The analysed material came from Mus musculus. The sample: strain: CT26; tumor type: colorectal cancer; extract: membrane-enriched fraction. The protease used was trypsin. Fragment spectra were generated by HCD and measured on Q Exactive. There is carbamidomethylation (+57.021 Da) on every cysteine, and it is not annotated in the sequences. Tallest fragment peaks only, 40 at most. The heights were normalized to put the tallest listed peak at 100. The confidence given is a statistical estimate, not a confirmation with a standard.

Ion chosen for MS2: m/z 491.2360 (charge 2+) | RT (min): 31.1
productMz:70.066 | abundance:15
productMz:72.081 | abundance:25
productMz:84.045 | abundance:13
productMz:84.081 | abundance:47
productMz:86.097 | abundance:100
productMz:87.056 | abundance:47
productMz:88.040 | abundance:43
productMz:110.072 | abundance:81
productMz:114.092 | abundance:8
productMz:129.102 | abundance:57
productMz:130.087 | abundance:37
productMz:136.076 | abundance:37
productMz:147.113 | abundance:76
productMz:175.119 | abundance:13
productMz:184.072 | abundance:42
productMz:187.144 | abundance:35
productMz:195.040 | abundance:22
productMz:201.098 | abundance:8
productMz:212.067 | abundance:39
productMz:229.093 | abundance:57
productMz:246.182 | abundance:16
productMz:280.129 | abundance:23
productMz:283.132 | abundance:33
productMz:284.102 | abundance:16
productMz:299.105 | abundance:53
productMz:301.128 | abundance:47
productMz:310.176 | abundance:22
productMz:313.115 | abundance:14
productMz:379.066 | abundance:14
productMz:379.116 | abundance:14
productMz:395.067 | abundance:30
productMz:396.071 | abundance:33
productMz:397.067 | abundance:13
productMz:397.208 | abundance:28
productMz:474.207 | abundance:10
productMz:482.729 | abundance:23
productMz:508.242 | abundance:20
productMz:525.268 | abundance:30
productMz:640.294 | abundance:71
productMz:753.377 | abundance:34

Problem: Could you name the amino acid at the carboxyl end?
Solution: It is lysine (K).

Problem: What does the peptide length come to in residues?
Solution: It has 8 residues.

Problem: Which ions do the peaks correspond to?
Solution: 147.113 (y1), 310.176 (y2), 397.208 (y3), 525.268 (y4), 640.294 (y5), 753.377 (y6), 229.093 (b2), 129.102 (y1-H2O), 130.087 (y1-NH3), 508.242 (y4-NH3), 212.067 (b2-NH3), 87.056 (a1), 201.098 (a2), 84.045 (imm. Q-NH3), 84.081 (imm. K-NH3), 86.097 (imm. L/I), 88.040 (imm. D), 136.076 (imm. Y)

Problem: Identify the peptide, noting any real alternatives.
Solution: NNIDQSYK
Assignment confidence: 0.99

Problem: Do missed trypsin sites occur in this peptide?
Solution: No missed sites.

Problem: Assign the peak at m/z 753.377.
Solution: m/z 753.377 = y6; the last 6 residues (IDQSYK), charge 1+.

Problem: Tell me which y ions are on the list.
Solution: y1, y2, y3, y4, y5 and y6.